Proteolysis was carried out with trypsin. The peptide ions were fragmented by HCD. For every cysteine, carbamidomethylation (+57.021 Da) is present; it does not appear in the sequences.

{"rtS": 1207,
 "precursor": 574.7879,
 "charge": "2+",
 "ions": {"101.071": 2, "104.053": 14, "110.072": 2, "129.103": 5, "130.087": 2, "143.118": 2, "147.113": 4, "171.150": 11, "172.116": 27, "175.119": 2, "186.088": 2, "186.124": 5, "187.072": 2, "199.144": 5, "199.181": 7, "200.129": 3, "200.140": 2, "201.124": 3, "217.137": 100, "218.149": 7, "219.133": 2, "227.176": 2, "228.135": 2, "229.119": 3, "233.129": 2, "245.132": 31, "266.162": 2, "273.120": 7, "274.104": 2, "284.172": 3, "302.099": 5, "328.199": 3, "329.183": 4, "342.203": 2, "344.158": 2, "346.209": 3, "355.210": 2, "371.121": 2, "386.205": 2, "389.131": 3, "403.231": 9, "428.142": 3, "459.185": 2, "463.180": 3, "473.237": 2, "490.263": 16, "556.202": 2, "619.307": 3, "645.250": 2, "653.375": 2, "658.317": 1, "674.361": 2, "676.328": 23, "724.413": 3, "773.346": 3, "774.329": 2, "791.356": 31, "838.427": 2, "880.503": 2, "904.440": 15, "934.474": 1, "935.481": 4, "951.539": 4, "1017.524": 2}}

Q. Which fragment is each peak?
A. y1+ 147.113; y2+ 218.149; y3+ 346.209; y4+ 403.231; y5+ 490.263; y6+ 619.307; y7+ 676.328; y8+ 791.356; y9+ 904.440; y10+ 1017.524; b2+ 245.132; y1-H2O+ 129.103; y1-NH3+ 130.087; y2-H2O+ 200.140; y2-NH3+ 201.124; y3-H2O+ 328.199; y3-NH3+ 329.183; y4-NH3+ 386.205; y7-H2O+ 658.317; y8-H2O+ 773.346; y8-NH3+ 774.329; a2+ 217.137; int GQ 186.088; int GE 187.072; int LI-CO 199.181; int LI 227.176; int IN[+0.9840] 229.119; int SGQ 273.120; int GES 274.104; int N[+0.9840]GE 302.099; int LIN[+0.9840] 342.203; int SGQA 344.158; int N[+0.9840]GES 389.131; imm. Q 101.071; imm. M 104.053

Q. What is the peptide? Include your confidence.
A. MLIN[+0.9840]GESGQAK
Est. probability: 99%